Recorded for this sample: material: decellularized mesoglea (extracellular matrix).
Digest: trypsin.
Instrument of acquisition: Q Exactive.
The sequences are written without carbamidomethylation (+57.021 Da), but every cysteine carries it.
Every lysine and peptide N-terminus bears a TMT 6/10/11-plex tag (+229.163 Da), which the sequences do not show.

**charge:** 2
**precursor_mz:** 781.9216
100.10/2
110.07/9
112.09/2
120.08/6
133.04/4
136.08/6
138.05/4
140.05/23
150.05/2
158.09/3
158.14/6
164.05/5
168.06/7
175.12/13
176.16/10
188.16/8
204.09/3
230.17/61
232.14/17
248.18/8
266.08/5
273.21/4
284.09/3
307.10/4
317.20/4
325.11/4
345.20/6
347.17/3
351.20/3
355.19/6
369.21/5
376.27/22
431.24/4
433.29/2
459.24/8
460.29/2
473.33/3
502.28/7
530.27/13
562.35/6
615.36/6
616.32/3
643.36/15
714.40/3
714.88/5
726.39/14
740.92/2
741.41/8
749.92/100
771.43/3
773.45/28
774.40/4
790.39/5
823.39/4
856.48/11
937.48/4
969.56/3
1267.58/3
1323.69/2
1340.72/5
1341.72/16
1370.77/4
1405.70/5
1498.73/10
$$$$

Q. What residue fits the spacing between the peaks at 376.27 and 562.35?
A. The observed gap, 186.08, agrees with the residue mass of tryptophan (W), 186.08.

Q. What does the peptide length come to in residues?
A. 9 residues in total.

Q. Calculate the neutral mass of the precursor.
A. In daltons, 1561.829, from (m/z − 1.00728) × 2.

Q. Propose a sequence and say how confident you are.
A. DNALM(ox)PNWK, probability 99%

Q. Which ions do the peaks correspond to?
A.
749.92: p-CH4SO++
230.17: tag ion
773.45: y4
376.27: y1
643.36: b4
726.39: b5-CH4SO
530.27: b3
856.48: y5-CH4SO
459.24: b2
502.28: a3
345.20: b1
562.35: y2
615.36: a4
790.39: b5
431.24: a2
937.48: b7-CH4SO
317.20: a1
969.56: y6-CH4SO

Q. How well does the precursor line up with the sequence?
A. The calculated m/z is 781.9237, so the error is -2.7 ppm.

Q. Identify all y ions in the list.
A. y1, y2 and y4.

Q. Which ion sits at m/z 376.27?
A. m/z: 376.27 | Ion: y1 | Description: the last residue (K), charge 1+

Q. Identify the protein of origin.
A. Fumarylacetoacetase (NEMVEDRAFT_v1g241460, A7RY01), residues 145 to 153.